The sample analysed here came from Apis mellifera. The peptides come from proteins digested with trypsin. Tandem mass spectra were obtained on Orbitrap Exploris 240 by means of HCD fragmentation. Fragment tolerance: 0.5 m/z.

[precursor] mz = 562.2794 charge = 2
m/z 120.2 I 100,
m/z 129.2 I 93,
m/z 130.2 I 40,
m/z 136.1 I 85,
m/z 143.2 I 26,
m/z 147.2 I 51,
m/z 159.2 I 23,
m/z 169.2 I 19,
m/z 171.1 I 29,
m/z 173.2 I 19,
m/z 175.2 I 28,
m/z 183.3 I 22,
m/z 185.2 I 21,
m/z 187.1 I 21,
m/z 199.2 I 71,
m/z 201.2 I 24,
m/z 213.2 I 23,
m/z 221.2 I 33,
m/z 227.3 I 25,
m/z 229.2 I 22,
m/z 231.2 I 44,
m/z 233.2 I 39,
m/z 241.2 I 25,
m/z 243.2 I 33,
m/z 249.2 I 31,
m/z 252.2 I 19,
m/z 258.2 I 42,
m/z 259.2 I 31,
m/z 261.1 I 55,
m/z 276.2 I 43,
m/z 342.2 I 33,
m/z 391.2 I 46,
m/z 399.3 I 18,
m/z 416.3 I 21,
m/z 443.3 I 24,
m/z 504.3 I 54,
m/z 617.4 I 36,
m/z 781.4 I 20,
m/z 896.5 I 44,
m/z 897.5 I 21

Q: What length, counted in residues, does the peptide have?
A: It has 9 residues.

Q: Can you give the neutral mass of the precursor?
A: With 1.00728 as the proton mass, (m/z − 1.00728) × 2 = 1122.544 Da.

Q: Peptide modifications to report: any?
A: None.

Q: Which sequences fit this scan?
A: EETFIIDEK - almost certain, 99%

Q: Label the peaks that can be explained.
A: imm. F at 120.2, y1-H2O at 129.2, y1 at 147.2, a2 at 231.2, b2-H2O at 241.2, y2 at 276.2, b3-H2O at 342.2, y3 at 391.2, y4 at 504.3, y5 at 617.4

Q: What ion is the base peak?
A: Peak at m/z 120.2, assigned imm. F: the immonium ion of phenylalanine.

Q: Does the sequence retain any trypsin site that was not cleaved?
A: There are none.

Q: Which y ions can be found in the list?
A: y1, y2, y3, y4 and y5.